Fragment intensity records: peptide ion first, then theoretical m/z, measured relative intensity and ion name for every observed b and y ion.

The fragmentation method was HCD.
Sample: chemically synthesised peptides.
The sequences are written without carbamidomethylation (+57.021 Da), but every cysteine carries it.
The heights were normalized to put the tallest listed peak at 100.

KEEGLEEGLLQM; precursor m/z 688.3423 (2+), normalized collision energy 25
150.058 18 y1
258.145 2 b2
278.117 72 y2
387.187 5 b3
391.201 22 y3
408.193 1 b7++
436.703 6 b8++
444.209 2 b4
493.245 19 b9++
504.285 2 y4
549.787 27 b10++
557.293 25 b5
561.307 5 y5
613.817 34 b11++
686.336 16 b6
690.349 6 y6
815.378 15 b7
819.392 7 y7
872.400 16 b8
932.476 1 y8
985.484 95 b9
989.497 1 y9
1098.568 100 b10
1118.540 2 y10
1226.626 16 b11
1247.582 1 y11

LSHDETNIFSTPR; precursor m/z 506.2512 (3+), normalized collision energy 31
175.119 27 y1
201.123 5 b2
227.108 1 b4++
272.172 11 y2
304.164 3 y5++
338.182 17 b3
373.219 15 y3
399.175 5 b7++
453.209 7 b4
460.251 100 y4
468.251 13 y8++
529.251 1 b9++
582.252 8 b5
607.320 94 y5
658.815 2 y11++
683.299 9 b6
702.331 4 y12++
720.404 8 y6
797.342 56 b7
910.427 19 b8

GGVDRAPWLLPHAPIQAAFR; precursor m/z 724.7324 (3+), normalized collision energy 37
175.119 16 y1
322.187 2 y2
327.172 2 b7++
393.224 4 y3
420.212 3 b8++
464.262 5 y4
476.754 12 b9++
485.247 8 b5
505.780 6 y9++
533.296 3 b10++
554.307 7 y10++
556.284 8 b6
592.320 8 y5
650.352 5 b12++
653.337 2 b7
685.870 2 b13++
705.404 5 y6
802.457 100 y7
839.416 27 b8
873.494 41 y8
952.500 41 b9
1010.553 19 y9
1065.584 41 b10
1107.606 38 y10
1220.690 3 y11

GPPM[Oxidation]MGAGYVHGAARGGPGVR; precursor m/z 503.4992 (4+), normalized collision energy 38
155.081 56 b2
175.119 54 y1
252.134 7 b3
345.525 28 y11+++
378.548 5 y12+++
385.225 3 y8++
399.170 5 b4
420.744 4 y9++
449.254 67 y10++
451.909 8 y14+++
475.588 5 y15+++
485.283 10 y5
494.596 10 y16+++
517.784 77 y11++
542.305 12 y6
567.318 34 y12++
587.287 5 y18+++
619.638 6 y19+++
648.850 20 y13++
677.360 56 y14++
712.879 30 y15++
741.390 100 y16++
792.364 6 b17++
806.910 87 y17++

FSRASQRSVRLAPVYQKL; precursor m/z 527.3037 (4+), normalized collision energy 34
132.102 50 y1
235.108 2 b2
260.197 31 y2
391.209 2 b3
392.551 6 b10+++
417.222 4 b7++
430.246 2 b11+++
453.925 18 b12+++
486.276 15 b13+++
519.299 86 b14+++
551.319 4 y4
573.653 98 b15+++
588.323 3 b10++
616.339 100 b16+++
659.038 24 b17+++
680.384 3 b12++
728.910 3 b13++
778.444 19 b14++
859.976 13 b15++
924.005 3 b16++